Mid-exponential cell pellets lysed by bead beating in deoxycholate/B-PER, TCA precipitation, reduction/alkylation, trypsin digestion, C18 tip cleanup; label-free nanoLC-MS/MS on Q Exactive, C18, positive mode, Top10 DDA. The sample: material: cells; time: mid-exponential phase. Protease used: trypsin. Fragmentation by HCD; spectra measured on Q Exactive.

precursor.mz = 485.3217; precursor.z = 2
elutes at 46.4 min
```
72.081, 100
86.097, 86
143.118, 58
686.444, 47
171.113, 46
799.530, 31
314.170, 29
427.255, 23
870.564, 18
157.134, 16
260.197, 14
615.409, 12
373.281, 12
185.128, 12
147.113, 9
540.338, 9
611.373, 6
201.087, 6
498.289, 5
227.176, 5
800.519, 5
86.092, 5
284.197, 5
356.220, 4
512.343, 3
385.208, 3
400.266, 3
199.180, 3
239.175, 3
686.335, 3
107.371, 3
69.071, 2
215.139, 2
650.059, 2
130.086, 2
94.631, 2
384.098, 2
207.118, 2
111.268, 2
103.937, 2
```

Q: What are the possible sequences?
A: VAIAEILLK - near certain, 99%

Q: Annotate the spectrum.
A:
imm(V) 72.081
imm(L/I) 86.097
y1-NH3 130.086
a2 143.118
y1 147.113
internal-AI-CO 157.134
b2 171.113
internal-AI 185.128
internal-IL-CO 199.180
internal-AE 201.087
internal-IL 227.176
y2 260.197
b3 284.197
internal-IAE 314.170
internal-EIL 356.220
y3 373.281
internal-AIAE 385.208
y7++ 400.266
internal-IAEI 427.255
y5 615.409
y6 686.444
y7 799.530
y8 870.564

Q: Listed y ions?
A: y1, y2, y3, y5, y6, y7 and y8.

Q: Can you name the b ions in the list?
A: b2 and b3.

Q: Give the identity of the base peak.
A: m/z 72.081 corresponds to imm(V), i.e. the immonium ion of valine.

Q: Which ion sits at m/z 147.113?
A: The ion observed at m/z 147.113 is y1. It represents the last residue (K), charge 1+.